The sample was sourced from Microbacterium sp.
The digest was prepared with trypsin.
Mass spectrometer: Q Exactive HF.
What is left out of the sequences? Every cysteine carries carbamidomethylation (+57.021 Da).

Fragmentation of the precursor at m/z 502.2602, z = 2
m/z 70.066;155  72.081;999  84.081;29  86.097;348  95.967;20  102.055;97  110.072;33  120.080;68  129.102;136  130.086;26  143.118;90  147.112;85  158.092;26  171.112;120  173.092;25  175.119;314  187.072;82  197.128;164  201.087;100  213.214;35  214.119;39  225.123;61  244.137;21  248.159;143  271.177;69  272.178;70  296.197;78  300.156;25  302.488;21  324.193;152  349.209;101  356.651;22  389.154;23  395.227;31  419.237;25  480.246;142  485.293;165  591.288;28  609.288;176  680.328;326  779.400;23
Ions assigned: y1 at 147.112 | y2 at 248.159 | y3 at 349.209 | y4 at 480.246 | y5 at 609.288 | y6 at 680.328 | y7 at 779.400 | b2 at 225.123 | b3 at 324.193 | b4 at 395.227 | y1-H2O at 129.102 | y1-NH3 at 130.086 | y5-H2O at 591.288 | a2 at 197.128 | a3 at 296.197 | VA-CO internal at 143.118 | VA internal at 171.112 | AE-CO internal at 173.092 | AE internal at 201.087 | VAE internal at 300.156 | Imm-V at 72.081 | Imm-K-NH3 at 84.081 | Imm-L/I at 86.097 | Imm-E at 102.055
Possible identities:
- [Gln->pyro-Glu]-QLVAEMTTK, 0.99
Modifications: cyclisation to pyroglutamate on the N-terminus
Mass error: +0.3 ppm
Order taken from the database: Q1-L2